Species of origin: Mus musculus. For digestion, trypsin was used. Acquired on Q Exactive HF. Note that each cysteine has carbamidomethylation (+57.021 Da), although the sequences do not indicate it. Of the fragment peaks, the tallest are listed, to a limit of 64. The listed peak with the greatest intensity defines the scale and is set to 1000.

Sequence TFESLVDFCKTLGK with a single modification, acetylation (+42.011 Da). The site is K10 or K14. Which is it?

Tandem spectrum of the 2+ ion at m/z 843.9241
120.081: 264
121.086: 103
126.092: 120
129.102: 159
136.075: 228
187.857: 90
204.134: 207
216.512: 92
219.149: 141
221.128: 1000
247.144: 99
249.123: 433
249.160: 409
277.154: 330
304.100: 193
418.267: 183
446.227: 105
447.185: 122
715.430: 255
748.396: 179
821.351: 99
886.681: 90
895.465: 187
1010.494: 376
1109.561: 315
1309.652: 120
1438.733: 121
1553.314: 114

Agreement with y2 at 204.134 and y4 at 418.267 is found for K10 but not for K14. The modified residue is K10: TFESLVDFCK[+42.0106]TLGK.

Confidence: secure
Annotated peaks:
m/z 120.08: immonium F
m/z 126.09: immonium K(ac)-NH3
m/z 129.10: y1-H2O
m/z 204.13: y2
m/z 221.13: a2
m/z 249.12: b2
m/z 418.27: y4
m/z 447.19: b4-H2O
m/z 748.40: y6
m/z 895.47: y7
m/z 1010.49: y8
m/z 1109.56: y9
m/z 1438.73: y12